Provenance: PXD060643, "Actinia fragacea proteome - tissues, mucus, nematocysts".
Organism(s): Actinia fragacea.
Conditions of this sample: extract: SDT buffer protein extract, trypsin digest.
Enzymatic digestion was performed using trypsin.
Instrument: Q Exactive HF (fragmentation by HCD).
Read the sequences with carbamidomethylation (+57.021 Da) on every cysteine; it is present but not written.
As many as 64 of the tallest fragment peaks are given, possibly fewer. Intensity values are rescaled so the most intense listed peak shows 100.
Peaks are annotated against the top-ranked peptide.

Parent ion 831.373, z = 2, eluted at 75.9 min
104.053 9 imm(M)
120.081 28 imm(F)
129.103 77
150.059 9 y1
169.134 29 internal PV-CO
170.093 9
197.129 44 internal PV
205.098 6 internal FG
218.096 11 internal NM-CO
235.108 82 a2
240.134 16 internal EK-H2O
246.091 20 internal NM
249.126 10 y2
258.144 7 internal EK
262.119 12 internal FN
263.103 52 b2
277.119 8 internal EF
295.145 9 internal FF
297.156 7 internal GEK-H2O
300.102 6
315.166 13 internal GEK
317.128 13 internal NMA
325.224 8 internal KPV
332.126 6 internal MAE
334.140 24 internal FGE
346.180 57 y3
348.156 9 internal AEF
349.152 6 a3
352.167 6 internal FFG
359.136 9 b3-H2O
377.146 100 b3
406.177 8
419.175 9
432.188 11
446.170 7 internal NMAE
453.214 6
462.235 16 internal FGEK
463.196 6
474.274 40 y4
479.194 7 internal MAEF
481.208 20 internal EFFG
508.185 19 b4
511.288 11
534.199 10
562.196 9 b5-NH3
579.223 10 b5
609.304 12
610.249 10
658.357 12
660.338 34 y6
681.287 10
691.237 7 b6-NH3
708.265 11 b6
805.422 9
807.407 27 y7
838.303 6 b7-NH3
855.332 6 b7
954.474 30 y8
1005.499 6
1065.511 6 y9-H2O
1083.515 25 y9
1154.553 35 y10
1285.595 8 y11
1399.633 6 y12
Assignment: DFNMAEFFGEKPVM
Confidence: 0.99
Mods: none
Protein match: Uncharacterized protein LOC116306116 (LOC116306116, A0A6P8IXB5)
Neutral mass: 1660.731 Da
Peptide ends: one end was not made by the enzyme